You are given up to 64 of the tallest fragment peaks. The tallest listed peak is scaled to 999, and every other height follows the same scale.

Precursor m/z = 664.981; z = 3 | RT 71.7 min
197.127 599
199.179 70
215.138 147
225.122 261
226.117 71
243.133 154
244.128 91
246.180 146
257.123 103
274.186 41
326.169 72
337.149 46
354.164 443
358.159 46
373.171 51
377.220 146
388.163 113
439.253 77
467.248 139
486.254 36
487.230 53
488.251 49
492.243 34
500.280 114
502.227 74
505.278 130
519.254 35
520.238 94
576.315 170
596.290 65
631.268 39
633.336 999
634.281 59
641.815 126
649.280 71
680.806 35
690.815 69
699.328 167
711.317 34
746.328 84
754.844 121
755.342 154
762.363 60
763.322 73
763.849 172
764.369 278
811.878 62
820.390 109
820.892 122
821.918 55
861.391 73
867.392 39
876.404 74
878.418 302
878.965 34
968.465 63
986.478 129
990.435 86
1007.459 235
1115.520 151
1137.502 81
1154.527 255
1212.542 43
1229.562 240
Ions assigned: 197.13 is a2, 215.14 is internal-IE-CO, 225.12 is b2, 243.13 is internal-IE, 244.13 is internal-DK, 246.18 is y2, 257.12 is internal-GAQ, 326.17 is a3, 354.16 is b3, 358.16 is internal-LED, 373.17 is internal-EDK, 377.22 is y3, 388.16 is internal-MGAQ, 439.25 is a4, 467.25 is b4, 486.25 is internal-LEDK, 488.25 is y4-NH3, 505.28 is y4, 519.25 is internal-KFEN, 520.24 is internal-EDKF, 576.32 is y5, 596.29 is b5, 633.34 is y6, 641.82 is y11^2, 680.81 is b11^2, 690.82 is y12-NH3^2, 699.33 is y12^2, 711.32 is b6, 754.84 is y13-H2O^2, 755.34 is y13-NH3^2, 763.85 is y13^2, 764.37 is y7, 811.88 is y14-NH3^2, 820.39 is y14^2, 820.89 is y14^2 13C, 861.39 is y8-NH3, 876.40 is y15-NH3^2, 878.42 is y8, 968.47 is b8-H2O, 986.48 is b8, 990.44 is y9-NH3, 1007.46 is y9, 1115.52 is b9, 1137.50 is y10-NH3, 1154.53 is y10, 1212.54 is b10-NH3, 1229.56 is b10
ID: [Glu->pyro-Glu]-EIELEDKFENMGAQMVK (likely, 70%); alternatively anything else (unlikely, 30%)

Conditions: The digest was prepared with trypsin. The mass spectrometer used was Orbitrap Fusion Lumos, with HCD as the fragmentation method.